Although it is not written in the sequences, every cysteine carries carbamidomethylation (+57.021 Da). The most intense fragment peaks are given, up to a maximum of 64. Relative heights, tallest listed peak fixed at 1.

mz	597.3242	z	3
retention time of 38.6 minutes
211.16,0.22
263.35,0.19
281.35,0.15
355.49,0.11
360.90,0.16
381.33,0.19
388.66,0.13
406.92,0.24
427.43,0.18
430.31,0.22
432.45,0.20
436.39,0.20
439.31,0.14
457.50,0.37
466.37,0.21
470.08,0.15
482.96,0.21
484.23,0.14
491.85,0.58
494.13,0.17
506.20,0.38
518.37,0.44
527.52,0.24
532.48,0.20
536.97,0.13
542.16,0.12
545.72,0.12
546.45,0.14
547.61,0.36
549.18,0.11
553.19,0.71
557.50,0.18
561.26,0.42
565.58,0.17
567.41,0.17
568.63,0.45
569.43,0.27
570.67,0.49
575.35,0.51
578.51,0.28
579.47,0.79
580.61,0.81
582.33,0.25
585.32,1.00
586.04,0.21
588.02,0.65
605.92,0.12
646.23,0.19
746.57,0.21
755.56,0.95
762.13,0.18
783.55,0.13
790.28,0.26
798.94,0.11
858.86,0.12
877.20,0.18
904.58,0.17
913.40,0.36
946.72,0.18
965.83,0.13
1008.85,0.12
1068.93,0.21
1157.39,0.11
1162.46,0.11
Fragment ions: 557.50 is y5; 913.40 is y9; 457.50 is y9++; 790.28 is b7; 439.31 is b8++; 1162.46 is b11; 430.31 is b8-H2O++
Possible identities: {"VYEDVIASPSTAPIVTK": "strong, 90%"}
PTMs: none
Precursor error: -0.1 ppm
Intensity explained: 9%
Backbone bonds with an ion: 4 of 16

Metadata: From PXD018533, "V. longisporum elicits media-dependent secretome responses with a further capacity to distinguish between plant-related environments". Organism(s): Verticillium longisporum. Sample details: strain: Vl43; material: culture supernatant (exoproteome); medium: simulated xylem medium; time: 4 days in test medium after 4 days pre-culture. The proteins were cleaved with trypsin. Instrument and fragmentation method: LTQ Orbitrap Velos, CID. Fragment m/z values are accurate only to about 0.5.